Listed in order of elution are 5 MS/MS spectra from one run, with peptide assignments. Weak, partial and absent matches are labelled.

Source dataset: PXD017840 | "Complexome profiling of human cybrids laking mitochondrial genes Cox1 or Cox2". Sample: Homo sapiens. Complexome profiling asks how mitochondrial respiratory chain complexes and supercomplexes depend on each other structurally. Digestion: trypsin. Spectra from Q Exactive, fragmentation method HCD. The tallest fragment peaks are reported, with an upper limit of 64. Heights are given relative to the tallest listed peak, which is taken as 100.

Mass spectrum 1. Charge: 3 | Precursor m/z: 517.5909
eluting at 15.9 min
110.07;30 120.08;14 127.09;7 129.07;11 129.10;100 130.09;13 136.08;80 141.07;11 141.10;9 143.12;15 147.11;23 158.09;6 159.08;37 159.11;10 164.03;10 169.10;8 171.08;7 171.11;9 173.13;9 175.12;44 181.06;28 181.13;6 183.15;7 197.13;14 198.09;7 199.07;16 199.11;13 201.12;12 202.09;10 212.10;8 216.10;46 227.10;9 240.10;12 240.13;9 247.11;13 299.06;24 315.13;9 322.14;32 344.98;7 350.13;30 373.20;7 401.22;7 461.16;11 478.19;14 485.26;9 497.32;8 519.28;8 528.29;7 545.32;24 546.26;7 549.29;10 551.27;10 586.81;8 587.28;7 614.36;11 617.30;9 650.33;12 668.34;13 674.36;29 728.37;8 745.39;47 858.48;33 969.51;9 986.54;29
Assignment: SQYE(cam)QLAEQNRK
Estimated confidence: 0.90
Mods: carbamidomethylation on E4
Calculated monoisotopic mass: 1549.7485 Da
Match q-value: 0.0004
Neutral mass: 1549.751 Da
Peak assignments:
129.10: y1-H2O
130.09: y1-NH3
136.08: imm(Y)
147.11: y1
198.09: b2-H2O
199.07: b2-NH3
216.10: b2
373.20: y6 2+
478.19: QYE(cam) internal
485.26: y8-NH3 2+
528.29: y4-NH3
545.32: y4
586.81: y9 2+
668.34: y10 2+
674.36: y5
728.37: y6-NH3
745.39: y6
858.48: y7
969.51: y8-NH3
986.54: y8

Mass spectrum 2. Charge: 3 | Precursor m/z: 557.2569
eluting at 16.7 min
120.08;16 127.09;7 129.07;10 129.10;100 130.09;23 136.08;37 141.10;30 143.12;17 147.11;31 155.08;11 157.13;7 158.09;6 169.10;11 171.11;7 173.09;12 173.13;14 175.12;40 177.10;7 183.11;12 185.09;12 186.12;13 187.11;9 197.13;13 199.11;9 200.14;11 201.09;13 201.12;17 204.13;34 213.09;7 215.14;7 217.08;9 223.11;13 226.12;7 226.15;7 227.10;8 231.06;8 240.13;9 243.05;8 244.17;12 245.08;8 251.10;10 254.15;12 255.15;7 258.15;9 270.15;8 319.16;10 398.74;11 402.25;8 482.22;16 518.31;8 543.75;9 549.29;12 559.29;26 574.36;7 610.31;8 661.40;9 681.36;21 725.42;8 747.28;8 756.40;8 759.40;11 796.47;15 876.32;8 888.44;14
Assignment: KDDTDD(cam)EIAKYDGK
Estimated confidence: 0.20
Lower-ranked matches: KDDTD(cam)DEIAKYDGK (confidence 0.15); KDD(cam)TDDEIAKYDGK (confidence 0.15); (cam)-KDDTDDEIAKYDGK (confidence 0.05)
Same sequence; the site is what is uncertain.
Neutral mass: 1668.749 Da
Peak assignments (first sequence):
129.10: y1-H2O
130.09: y1-NH3
136.08: imm(Y)
147.11: y1
186.12: y2-H2O
187.11: y2-NH3
204.13: y2
226.12: b2-H2O
227.10: b2-NH3
319.16: y3
482.22: y4
610.31: y5
681.36: y6
747.28: b6
876.32: b7

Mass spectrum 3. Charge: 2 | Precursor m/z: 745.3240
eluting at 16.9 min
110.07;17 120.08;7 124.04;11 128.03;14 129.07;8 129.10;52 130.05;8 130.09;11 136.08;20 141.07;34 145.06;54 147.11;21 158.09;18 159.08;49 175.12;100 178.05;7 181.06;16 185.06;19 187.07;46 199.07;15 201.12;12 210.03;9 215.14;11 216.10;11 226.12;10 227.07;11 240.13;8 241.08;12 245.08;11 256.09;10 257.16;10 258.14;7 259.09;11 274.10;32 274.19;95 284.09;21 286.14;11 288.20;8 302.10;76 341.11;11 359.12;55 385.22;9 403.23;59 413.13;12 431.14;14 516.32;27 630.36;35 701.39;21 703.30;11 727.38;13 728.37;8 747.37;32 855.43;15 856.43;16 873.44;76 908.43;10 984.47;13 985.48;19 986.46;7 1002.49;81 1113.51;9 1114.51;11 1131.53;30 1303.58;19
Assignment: GED(cam)EEENNLEVR
Estimated confidence: 0.75
Neutral mass: 1488.633 Da
Peak assignments:
158.09: y1-NH3
159.08: a2
175.12: y1
187.07: b2
241.08: EE-H2O internal
257.16: y2-NH3
259.09: EE internal
274.10: ED(cam)-CO internal
274.19: y2
284.09: ED(cam)-H2O internal
302.10: ED(cam) internal
341.11: b3-H2O
359.12: b3
385.22: y3-H2O
403.23: y3
413.13: ED(cam)E-H2O internal
431.14: ED(cam)E internal
516.32: y4
630.36: y5
727.38: y6-NH3
855.43: y7-H2O
856.43: y7-H2O M+1
873.44: y7
984.47: y8-H2O
1002.49: y8
1113.51: y9-H2O
1114.51: y9-NH3
1131.53: y9
1303.58: y10

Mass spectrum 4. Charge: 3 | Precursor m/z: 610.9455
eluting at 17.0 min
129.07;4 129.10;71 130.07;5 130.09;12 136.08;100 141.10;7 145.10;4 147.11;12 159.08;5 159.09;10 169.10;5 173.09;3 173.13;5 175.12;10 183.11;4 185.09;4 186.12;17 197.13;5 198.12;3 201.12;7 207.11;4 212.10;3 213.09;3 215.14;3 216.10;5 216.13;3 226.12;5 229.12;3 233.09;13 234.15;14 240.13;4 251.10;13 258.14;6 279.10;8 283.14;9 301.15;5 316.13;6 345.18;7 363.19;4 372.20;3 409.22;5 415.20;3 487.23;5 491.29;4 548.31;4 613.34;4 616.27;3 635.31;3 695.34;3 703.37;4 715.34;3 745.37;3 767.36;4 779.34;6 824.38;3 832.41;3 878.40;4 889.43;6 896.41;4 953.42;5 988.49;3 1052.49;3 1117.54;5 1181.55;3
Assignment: YDGKWEVEEM(ox)K(cam)ESK
Estimated confidence: 0.60
Lower-ranked matches: YDGKWEVE(cam)EM(ox)KESK (confidence 0.05); YDGKWEVEE(cam)M(ox)KESK (confidence 0.05)
Same sequence; the site is what is uncertain.
Neutral mass: 1829.815 Da
Peak assignments (first sequence):
129.10: y1-H2O
130.09: y1-NH3
136.08: imm(Y)
147.11: y1
159.09: imm(W)
173.09: y3-H2O 2+
186.12: GK internal
201.12: EV-CO internal
216.13: y2-H2O
229.12: EV internal
234.15: y2
251.10: a2
279.10: b2
301.15: DGK internal
316.13: WE internal
345.18: y3-H2O
363.19: y3
372.20: GKW internal
415.20: WEV internal
487.23: DGKW internal
548.31: y4
695.34: y5
779.34: b6
824.38: y6
878.40: b7
889.43: y7-CH4SO
953.42: y7
988.49: y8-CH4SO
1052.49: y8
1117.54: y9-CH4SO
1181.55: y9

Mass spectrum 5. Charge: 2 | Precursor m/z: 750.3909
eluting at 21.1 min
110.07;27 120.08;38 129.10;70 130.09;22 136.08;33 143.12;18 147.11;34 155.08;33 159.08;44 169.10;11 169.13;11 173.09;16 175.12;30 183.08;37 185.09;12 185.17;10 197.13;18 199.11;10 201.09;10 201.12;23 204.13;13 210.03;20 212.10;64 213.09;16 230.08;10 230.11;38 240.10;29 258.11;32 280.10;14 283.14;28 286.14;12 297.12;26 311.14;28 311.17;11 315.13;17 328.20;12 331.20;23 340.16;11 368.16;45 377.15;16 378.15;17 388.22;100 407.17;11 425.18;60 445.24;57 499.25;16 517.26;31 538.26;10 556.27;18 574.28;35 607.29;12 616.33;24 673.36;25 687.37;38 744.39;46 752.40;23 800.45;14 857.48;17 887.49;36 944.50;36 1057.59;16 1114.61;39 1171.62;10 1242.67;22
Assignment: unassigned
Neutral mass: 1498.767 Da